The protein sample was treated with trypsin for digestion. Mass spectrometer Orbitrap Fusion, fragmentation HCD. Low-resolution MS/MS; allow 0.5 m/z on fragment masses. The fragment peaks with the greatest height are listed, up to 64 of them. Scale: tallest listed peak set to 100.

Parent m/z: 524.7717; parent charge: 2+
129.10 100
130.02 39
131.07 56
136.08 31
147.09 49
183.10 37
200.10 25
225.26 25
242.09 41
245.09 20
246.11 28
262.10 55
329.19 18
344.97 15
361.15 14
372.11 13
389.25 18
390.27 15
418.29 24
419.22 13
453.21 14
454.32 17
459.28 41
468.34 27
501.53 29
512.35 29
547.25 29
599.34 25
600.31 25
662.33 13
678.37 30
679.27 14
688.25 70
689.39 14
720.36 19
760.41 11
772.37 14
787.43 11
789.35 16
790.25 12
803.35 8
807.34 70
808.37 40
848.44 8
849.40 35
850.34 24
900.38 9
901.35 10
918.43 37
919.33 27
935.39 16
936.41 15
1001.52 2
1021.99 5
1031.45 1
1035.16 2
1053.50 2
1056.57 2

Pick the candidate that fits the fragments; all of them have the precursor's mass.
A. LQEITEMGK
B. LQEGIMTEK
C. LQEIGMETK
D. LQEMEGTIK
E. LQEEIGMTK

D
Ion types: b and y; matched: 6 for A, 6 for B, 6 for C, 11 for D and 6 for E.

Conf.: 99%
Annotation: 147.09 is y1, 361.15 is y3, 418.29 is y4, 547.25 is y5, 678.37 is y6, 807.34 is y7, 935.39 is y8, 468.34 is y8 2+, 242.09 is b2, 688.25 is b6, 129.10 is y1-H2O, 918.43 is y8-NH3, 772.37 is b7-NH3, 789.35 is b7 or y7-H2O, 679.27 is y6 M+1, 689.39 is b6 M+1, 808.37 is y7 M+1, 919.33 is y8-NH3 M+1